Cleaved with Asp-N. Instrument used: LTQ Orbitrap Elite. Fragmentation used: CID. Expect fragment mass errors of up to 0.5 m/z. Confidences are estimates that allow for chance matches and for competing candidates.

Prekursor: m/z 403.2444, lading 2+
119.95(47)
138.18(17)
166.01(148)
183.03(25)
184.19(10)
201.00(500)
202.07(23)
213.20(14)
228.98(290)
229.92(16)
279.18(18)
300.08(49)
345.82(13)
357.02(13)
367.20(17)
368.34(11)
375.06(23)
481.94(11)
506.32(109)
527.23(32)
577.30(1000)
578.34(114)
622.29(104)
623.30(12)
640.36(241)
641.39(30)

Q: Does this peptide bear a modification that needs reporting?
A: No modification to report.

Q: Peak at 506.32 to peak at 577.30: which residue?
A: That is a gap of 70.98, so it matches alanine (A) (residue mass 71.04).

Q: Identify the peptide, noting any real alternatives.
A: DLAKVLF
Estimated confidence: 99%

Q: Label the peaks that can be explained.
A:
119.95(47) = F immonium
138.18(17) = ?
166.01(148) = y1+
183.03(25) = ?
184.19(10) = ?
201.00(500) = a2+
202.07(23) = ?
213.20(14) = ?
228.98(290) = b2+
229.92(16) = ?
279.18(18) = ?
300.08(49) = b3+
345.82(13) = ?
357.02(13) = ?
367.20(17) = ?
368.34(11) = ?
375.06(23) = ?
481.94(11) = ?
506.32(109) = y4+
527.23(32) = b5+
577.30(1000) = y5+
578.34(114) = y5+ isotope
622.29(104) = b6-H2O+
623.30(12) = ?
640.36(241) = b6+
641.39(30) = b6+ isotope

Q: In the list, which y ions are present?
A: y1, y4 and y5.

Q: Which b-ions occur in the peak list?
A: b2, b3, b5 and b6.

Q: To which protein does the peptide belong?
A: Inositol hexakisphosphate and diphosphoinositol-pentakisphosphate kinase (asp1, O74429), residues 747 to 753.

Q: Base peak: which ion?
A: Ion: y5+. m/z: 577.30. Corresponds to the last 5 residues (AKVLF), charge 1+.